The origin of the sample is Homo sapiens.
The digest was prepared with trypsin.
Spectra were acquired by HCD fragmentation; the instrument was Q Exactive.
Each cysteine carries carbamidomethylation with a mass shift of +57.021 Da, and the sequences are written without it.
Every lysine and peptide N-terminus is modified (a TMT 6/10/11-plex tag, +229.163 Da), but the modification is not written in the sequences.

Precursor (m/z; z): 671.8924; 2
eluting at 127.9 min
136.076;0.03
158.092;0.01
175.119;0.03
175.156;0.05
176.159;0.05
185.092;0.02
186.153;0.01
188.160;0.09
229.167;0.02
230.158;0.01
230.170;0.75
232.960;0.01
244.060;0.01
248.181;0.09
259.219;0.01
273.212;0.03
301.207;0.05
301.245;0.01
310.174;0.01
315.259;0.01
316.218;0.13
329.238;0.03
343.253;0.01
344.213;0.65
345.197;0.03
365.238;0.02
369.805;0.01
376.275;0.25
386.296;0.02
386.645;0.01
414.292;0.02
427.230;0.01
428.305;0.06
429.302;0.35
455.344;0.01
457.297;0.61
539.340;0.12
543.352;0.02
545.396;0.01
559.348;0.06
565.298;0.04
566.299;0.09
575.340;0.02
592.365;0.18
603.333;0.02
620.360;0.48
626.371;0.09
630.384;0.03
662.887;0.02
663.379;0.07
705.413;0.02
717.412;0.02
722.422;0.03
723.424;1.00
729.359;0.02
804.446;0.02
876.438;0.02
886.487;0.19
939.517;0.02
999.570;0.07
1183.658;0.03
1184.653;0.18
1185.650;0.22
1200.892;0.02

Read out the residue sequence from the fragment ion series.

A precursor at m/z 671.8924 with charge 2+ means a neutral mass of 1341.770 Da.

y series from the C-terminal end, starting value H2O + H+ (19.018):
y1 376.275: +357.257 = K(+229.16)
y2 539.340: +163.065 = Y
y3 626.371: +87.031 = S
y4 723.424: +97.053 = P
y5 886.487: +163.063 = Y
y6 999.570: +113.083 = L/I
Final y -> MH+: 343.21 = N with the terminal +229.16

In the b series, reading runs from the N-terminus and begins at a proton (1.007):
b1 344.213: +343.206 = N with the terminal +229.16
b2 457.297: +113.084 = L/I
b3 620.360: +163.063 = Y
b4 717.412: +97.052 = P
b5 804.446: +87.034 = S
Last b -> MH+ - H2O (whole peptide): 520.32 = possibly K(+229.16) + Y

It matches NLYPSYK, which is 1341.770 Da by calculation. Note that the steps do not separate L from I.

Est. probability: 99%
Peak annotations: 136.076 Imm-Y | 185.092 int PS | 230.170 whole tag | 316.218 a(1) | 344.213 b(1) | 376.275 y(1) | 429.302 a(2) | 457.297 b(2) | 539.340 y(2) | 592.365 a(3) | 603.333 b(3)-NH3 | 620.360 b(3) | 626.371 y(3) | 662.887 precursor-H2O++ | 663.379 precursor-NH3++ | 705.413 y(4)-H2O | 717.412 b(4) | 723.424 y(4) | 804.446 b(5) | 886.487 y(5) | 999.570 y(6)